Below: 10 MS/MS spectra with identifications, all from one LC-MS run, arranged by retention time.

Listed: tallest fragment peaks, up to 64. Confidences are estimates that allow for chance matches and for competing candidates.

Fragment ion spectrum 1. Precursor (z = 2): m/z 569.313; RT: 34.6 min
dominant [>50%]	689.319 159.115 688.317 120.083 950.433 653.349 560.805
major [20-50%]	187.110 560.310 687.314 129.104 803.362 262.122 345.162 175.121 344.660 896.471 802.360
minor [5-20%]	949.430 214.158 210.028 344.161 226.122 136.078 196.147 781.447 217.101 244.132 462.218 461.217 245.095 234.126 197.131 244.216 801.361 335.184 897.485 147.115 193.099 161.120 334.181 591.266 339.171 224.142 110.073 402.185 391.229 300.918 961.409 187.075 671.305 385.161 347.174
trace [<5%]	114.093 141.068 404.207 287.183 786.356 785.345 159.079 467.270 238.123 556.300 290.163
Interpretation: QIDKPYFAR, probability 0.99
Interpreted peaks:
y1: 175.121
y4: 556.300
y5: 653.349
y6: 781.447
y6 2+: 391.229
y7: 896.471
b2-H2O: 224.142
b3-H2O: 339.171
b4-H2O: 467.270
a2: 214.158
p-H2O 2+: 560.310
p-NH3 2+: 560.805
imm. F: 120.083
imm. Y: 136.078
Looks chimeric with: SVFNPENGDR, charge 2, m/z 567.77; its peaks: b2 187.110, b3 334.181, y3 347.174, y4 461.217, y6 687.314, y7 801.361

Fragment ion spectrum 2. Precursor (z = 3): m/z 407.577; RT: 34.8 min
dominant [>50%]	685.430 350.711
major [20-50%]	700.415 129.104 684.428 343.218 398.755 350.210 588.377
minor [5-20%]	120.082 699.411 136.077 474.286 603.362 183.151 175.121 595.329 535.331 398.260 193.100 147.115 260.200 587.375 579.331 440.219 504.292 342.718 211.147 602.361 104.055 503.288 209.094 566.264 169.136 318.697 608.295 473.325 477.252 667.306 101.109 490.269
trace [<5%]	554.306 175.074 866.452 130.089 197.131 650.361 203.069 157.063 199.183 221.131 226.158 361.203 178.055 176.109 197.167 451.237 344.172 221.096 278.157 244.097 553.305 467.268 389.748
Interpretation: KILDDYGLKR, probability 0.90
Interpreted peaks:
y1: 175.121
y4: 473.325
y5 2+: 318.697
y7: 866.452
y8 2+: 490.269
b3-H2O 2+: 169.136
b8-NH3 2+: 451.237
a1: 101.109
imm. Y: 136.077
Looks chimeric with: IPVNELK, charge 2, m/z 406.75; its peaks: y1 147.115, b2 211.147, y2 260.200, y4 503.288, b5 553.305, y5 602.361, y6 699.411

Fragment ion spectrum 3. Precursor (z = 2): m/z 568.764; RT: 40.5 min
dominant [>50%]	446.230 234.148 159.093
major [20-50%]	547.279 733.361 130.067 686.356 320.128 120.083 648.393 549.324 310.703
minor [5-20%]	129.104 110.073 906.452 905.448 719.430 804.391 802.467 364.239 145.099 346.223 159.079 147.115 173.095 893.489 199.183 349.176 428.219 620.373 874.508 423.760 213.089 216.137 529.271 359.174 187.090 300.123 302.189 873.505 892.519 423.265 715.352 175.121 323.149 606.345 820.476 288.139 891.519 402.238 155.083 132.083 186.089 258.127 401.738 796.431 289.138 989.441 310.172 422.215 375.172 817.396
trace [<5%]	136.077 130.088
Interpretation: FGDMPDEVAR, probability 0.90
Interpreted peaks:
y1: 175.121
y6: 686.356
y7: 817.396
y9: 989.441
b3: 320.128
b2-H2O: 187.090
imm. F: 120.083

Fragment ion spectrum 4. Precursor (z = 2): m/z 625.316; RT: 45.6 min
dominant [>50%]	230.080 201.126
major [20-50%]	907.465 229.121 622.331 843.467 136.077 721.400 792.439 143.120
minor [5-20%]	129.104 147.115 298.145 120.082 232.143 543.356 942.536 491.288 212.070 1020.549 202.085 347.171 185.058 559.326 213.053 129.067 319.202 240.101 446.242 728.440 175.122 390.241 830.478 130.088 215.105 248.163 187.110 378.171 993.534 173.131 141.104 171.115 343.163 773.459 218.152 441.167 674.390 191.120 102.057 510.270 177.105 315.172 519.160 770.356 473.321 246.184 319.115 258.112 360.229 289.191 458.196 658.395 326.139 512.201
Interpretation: DNIDAVMTAATK, probability 0.99
Interpreted peaks:
y1: 147.115
y2: 248.163
y3: 319.202
y4: 390.241
y5: 491.288
y6: 622.331
y7: 721.400
y8: 792.439
y9: 907.465
y10: 1020.549
b2: 230.080
b3: 343.163
b4: 458.196
y1-H2O: 129.104
y1-NH3: 130.088
b2-H2O: 212.070
b2-NH3: 213.053
b3-NH3: 326.139
b4-NH3: 441.167
b5-NH3: 512.201
a2: 202.085
a3: 315.172
int(AV-CO): 143.120
int(AV): 171.115
int(ID-CO): 201.126
int(ID): 229.121

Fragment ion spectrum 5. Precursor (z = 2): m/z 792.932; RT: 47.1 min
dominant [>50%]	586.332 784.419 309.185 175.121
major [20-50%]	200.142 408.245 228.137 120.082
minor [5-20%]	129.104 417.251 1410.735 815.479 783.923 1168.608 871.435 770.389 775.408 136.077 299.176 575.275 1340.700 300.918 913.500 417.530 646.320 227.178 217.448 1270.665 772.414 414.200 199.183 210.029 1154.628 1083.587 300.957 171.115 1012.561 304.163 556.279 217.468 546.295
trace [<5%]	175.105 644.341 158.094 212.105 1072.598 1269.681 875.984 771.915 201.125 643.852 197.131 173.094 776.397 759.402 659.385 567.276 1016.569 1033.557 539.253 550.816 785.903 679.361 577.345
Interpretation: NLADAAVDRIEIER, probability 0.99
Interpreted peaks:
y1: 175.121
y2: 304.163
y3: 417.251
y4: 546.295
y5: 659.385
y6: 815.479
y9 2+: 550.816
y10 2+: 586.332
y11 2+: 643.852
y12 2+: 679.361
b2: 228.137
b3: 299.176
b4: 414.200
b6: 556.279
b11: 1168.608
b13: 1410.735
y1-NH3: 158.094
y8-NH3: 1012.561
y9-NH3: 1083.587
y10-NH3: 1154.628
y12-NH3: 1340.700
b6-NH3: 539.253
a2: 200.142
p-H2O 2+: 783.923
p-NH3 2+: 784.419
int(AV): 171.115

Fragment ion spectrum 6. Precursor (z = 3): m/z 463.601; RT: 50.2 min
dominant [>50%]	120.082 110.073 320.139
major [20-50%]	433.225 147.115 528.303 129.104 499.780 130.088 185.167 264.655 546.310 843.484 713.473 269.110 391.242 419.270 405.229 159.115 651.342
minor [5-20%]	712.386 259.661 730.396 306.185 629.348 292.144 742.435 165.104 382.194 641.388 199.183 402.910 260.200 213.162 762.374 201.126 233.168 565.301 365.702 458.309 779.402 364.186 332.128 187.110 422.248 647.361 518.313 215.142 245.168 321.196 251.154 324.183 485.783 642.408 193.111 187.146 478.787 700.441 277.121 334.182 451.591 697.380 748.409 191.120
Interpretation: (pyro)-QAHIITTLHMLK, probability 0.99
Interpreted peaks:
y1: 147.115
y2: 260.200
y3: 391.242
y4: 528.303
y4 2+: 264.655
y5: 641.388
y5 2+: 321.196
y6: 742.435
y7: 843.484
y7 2+: 422.248
y8 2+: 478.787
y10 3+: 402.910
b3: 320.139
b4: 433.225
b5: 546.310
b6: 647.361
b6 2+: 324.183
b7: 748.409
b9 2+: 499.780
b10 2+: 565.301
y1-H2O: 129.104
y1-NH3: 130.088
b6-H2O: 629.348
b7-H2O: 730.396
b7-H2O 2+: 365.702
a3: 292.144
a4: 405.229
a5: 518.313
int(IT-CO): 187.146
int(IT): 215.142
int(HI): 251.154
int(HM): 269.110
int(LHM): 382.194
imm. H: 110.073

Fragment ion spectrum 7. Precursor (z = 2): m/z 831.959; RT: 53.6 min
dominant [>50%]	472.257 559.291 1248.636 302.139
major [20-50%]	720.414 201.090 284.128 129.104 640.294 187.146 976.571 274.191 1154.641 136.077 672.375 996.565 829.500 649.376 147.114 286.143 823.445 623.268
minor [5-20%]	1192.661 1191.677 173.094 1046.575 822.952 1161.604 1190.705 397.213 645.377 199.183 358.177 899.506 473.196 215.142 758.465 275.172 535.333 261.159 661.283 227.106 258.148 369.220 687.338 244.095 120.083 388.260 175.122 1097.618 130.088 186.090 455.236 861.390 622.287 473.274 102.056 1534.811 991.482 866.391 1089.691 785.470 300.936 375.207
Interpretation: KGGDDTLFALTNGVVR, probability 0.99
Interpreted peaks:
y1: 175.122
y2: 274.191
y6: 645.377
y7: 758.465
y8: 829.500
y9: 976.571
y11: 1190.705
y15: 1534.811
b4: 358.177
b7: 687.338
p-H2O 2+: 822.952
p-NH3 2+: 823.445
imm. F: 120.083

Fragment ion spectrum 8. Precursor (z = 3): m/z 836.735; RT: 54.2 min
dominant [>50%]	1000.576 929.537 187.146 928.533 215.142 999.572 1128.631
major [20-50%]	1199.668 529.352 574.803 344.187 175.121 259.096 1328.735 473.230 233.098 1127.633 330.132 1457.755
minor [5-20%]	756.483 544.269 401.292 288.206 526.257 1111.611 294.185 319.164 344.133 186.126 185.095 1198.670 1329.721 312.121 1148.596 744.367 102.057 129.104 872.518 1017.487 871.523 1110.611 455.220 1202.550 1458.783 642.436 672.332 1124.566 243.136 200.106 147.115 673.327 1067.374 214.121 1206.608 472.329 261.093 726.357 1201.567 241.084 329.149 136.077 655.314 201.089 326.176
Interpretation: EMTLNDGHTFVDPEKIEEEFK, probability 0.90
Interpreted peaks:
y1: 147.115
y2: 294.185
y9: 1148.596
y9 2+: 574.803
y17 2+: 1017.487
b2: 261.093
y1-H2O: 129.104
b3-H2O: 344.133
a1: 102.057
a2: 233.098
Looks chimeric with: TLEEAQAGDNIGALLR, charge 2, m/z 835.95; its peaks: y1 175.121, b2 215.142, y2 288.206, b3 344.187, y3 401.292, y4 472.329, b4 473.230, y5 529.352, b5 544.269, y6 642.436, b6 672.332, y7 756.483, y9 928.533, y10 999.572, y11 1127.633, y12 1198.670

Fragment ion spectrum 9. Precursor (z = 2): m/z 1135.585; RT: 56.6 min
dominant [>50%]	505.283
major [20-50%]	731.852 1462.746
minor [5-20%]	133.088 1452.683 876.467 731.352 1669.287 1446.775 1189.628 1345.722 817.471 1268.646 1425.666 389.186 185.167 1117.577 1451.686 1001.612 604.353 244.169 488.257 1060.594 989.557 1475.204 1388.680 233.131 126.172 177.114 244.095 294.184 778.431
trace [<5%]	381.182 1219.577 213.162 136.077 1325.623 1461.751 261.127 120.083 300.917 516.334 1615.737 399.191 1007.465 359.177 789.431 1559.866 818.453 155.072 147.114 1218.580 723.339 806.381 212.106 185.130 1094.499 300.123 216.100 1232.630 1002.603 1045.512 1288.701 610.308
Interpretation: AFSSGSSSLTGVEAISNAVPNFK, probability 0.99
Interpreted peaks:
y1: 147.114
y2: 294.184
y4: 505.283
y5: 604.353
y7: 789.431
y8: 876.467
y9: 989.557
y10: 1060.594
y11: 1189.628
y12: 1288.701
y13: 1345.722
y14: 1446.775
y15: 1559.866
y4-NH3: 488.257
b9-H2O: 806.381
int(PNF): 359.177
imm. F: 120.083

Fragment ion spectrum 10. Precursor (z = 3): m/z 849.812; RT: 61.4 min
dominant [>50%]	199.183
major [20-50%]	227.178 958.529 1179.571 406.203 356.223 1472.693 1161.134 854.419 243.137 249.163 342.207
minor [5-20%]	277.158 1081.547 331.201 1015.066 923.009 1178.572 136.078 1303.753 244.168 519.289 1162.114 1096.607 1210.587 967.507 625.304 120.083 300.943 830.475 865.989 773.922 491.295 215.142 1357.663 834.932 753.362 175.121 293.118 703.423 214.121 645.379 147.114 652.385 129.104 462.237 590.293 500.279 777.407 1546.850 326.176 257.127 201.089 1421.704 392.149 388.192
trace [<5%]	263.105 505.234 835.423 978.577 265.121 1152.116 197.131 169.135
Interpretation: LIEYIANALNEPIDKFSTNIIR, probability 0.90
Interpreted peaks:
y1: 175.121
y6: 703.423
y8: 978.577
y11: 1303.753
y11 2+: 652.385
y13: 1546.850
y13 2+: 773.922
y14 2+: 830.475
y15 2+: 865.989
y17 2+: 958.529
y18 2+: 1015.066
y19 2+: 1096.607
y20 2+: 1161.134
b2: 227.178
b3: 356.223
b4: 519.289
b16 2+: 923.009
y20-H2O 2+: 1152.116
a2: 199.183
a4: 491.295
int(IE-CO): 215.142
int(IE): 243.137
int(YI-CO): 249.163
int(ANA): 257.127
int(EY-CO): 265.121
int(YI): 277.158
int(EY): 293.118
int(PID): 326.176
int(IEY-H2O): 388.192
int(IEY): 406.203
imm. F: 120.083
imm. Y: 136.078

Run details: Peptides were generated by digestion with trypsin. Peptides were fragmented with HCD and the spectra were recorded on Q Exactive HF-X.